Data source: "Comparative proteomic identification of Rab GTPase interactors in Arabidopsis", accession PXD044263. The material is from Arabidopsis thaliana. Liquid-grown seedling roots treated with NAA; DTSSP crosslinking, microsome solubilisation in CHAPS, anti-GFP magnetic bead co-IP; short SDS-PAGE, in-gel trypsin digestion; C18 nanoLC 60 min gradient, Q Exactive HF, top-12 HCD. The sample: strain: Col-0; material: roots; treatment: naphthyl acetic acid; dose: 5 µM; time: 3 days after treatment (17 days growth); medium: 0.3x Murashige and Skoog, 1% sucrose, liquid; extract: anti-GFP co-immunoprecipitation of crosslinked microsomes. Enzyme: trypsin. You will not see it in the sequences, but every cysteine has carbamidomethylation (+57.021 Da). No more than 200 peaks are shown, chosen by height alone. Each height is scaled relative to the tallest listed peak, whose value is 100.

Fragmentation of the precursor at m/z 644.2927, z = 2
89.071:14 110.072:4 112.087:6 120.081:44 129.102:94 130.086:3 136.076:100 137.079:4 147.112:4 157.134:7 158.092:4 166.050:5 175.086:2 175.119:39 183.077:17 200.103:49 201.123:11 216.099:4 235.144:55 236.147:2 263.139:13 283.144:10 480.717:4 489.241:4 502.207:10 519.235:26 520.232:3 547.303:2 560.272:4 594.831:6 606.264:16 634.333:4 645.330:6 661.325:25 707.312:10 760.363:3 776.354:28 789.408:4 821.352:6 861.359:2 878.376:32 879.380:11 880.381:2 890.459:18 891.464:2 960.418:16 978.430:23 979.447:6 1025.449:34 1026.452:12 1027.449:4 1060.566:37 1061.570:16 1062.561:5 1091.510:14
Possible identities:
1. VYFGNTSPSCR (prob. 99%)
Backbone bonds with an ion: 7 of 10; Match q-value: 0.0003
Fragment assignments:
  175.119 y1
  519.235 y4
  606.264 y5
  707.312 y6
  821.352 y7
  878.376 y8
  1025.449 y9
  263.139 b2
  158.092 y1-NH3
  502.207 y4-NH3
  861.359 y8-NH3
  235.144 a2
  216.099 internal-NT
  112.087 R-NH3 immonium
  120.081 F immonium
  136.076 Y immonium
  137.079 Y immonium M+1
  236.147 a2 M+1
  879.380 y8 M+1
  880.381 y8 M+2
  1026.452 y9 M+1
  1027.449 y9 M+2